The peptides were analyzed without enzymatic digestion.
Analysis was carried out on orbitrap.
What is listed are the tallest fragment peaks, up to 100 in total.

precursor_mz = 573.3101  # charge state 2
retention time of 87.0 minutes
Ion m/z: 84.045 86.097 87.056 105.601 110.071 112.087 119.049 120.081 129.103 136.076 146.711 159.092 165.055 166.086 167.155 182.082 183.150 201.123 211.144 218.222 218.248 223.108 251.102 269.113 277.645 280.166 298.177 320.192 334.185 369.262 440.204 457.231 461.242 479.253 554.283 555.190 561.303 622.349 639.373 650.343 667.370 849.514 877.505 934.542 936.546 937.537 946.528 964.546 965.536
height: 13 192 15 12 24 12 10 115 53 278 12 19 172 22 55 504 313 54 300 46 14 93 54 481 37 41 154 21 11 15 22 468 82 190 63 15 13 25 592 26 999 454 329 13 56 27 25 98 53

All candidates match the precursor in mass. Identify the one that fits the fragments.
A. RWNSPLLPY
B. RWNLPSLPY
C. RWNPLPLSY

Candidate C: RWNPLPLSY. In terms of matched b and y ions, the counts are 3 for A, 6 for B and 10 for C.

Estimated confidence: almost certain, 99%
Labelled peaks:
| m/z | ion |
|---|---|
| 182.082 | y1 |
| 269.113 | y2 |
| 479.253 | y4 |
| 457.231 | b3 |
| 554.283 | b4 |
| 277.645 | b4^2 |
| 667.370 | b5 |
| 334.185 | b5^2 |
| 877.505 | b7 |
| 964.546 | b8 |
| 251.102 | y2-H2O |
| 461.242 | y4-H2O |
| 440.204 | b3-NH3 |
| 650.343 | b5-NH3 |
| 946.528 | b8-H2O |
| 639.373 | a5 |
| 849.514 | a7 |
| 936.546 | a8 |
| 183.150 | int. PL-CO |
| 201.123 | int. LS |
| 211.144 | int. PL |
| 280.166 | int. PLS-H2O |
| 298.177 | int. PLS |
| 86.097 | L/I immonium |
| 87.056 | N immonium |
| 112.087 | R-NH3 immonium |
| 136.076 | Y immonium |
| 159.092 | W immonium |